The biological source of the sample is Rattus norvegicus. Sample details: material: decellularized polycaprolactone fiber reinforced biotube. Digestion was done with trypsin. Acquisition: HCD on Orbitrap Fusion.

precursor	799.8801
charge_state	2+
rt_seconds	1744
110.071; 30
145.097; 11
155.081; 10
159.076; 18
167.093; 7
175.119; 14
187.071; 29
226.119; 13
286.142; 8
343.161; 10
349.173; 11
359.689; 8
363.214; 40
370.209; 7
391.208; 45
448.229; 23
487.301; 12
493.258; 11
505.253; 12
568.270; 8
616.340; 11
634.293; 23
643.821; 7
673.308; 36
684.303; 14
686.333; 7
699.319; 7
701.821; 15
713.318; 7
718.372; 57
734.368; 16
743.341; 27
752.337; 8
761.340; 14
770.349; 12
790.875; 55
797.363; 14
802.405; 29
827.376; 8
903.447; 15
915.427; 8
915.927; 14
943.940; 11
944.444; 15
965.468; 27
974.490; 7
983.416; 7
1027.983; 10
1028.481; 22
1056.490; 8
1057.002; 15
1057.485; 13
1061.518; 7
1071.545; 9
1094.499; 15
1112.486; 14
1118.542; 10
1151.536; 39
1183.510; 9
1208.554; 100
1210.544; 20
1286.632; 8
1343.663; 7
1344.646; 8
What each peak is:
y1 +R 175.119
y4 +ALQ 487.301
y5 +E 616.340
y7 +GE 802.405
y8 +Y 965.468
y9 +E 1094.499
y10 +G 1151.536
y11 +G 1208.554
y12(2+) +H 673.308
y13(2+) +G 701.821
b4 391.208
b5 +G 448.229
b6 +G 505.253
b7 +E 634.293
b8 +Y 797.363
b10 +GE 983.416
b12 +EA 1183.510
a4 363.214
p-H2O(2+) 790.875
internal-GE-CO 159.076
internal-GE 187.071
Imm-H 110.071
Candidate: (+26.02)-IGGHGGEYGEEALQR
Confidence: low, 45%
Observed mass: 1597.746 Da